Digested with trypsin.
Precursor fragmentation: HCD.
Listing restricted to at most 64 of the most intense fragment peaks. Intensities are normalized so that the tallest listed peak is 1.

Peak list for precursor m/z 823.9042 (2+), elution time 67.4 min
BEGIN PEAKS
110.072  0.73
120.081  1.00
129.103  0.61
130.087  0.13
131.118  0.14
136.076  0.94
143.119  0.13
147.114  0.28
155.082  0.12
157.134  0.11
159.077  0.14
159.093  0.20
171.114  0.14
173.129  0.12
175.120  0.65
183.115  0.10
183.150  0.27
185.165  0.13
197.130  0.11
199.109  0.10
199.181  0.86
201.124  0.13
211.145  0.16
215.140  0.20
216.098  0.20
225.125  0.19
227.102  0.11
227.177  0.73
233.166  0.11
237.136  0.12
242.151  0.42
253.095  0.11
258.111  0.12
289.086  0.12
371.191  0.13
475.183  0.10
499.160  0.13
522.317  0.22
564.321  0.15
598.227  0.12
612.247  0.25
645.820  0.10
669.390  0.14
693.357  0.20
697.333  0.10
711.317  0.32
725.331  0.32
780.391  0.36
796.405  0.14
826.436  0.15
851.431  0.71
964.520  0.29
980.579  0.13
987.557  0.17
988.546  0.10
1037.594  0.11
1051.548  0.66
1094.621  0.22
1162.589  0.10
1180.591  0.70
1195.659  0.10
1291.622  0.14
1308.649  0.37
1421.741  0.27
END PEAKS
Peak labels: y1 +R (175.120), y4 +PLH (522.317), y5 +F (669.390), y8 +PTL (980.579), y9 +G (1037.594), y10 +G (1094.621), y11 +T (1195.659), b2 +(+42.01)-MD (289.086), int TGG (216.098), immonium H (110.072), immonium F (120.081), immonium Y (136.076)
Top candidate: (+42.01)-MDYTGGPTLFPLHR 0.99
Modifications: acetylation on the N-terminus
Molecular formula: C75H111N19O21S
Error: +1.0 ppm
Matched intensity: 27%
Cleavages seen: 8 of 13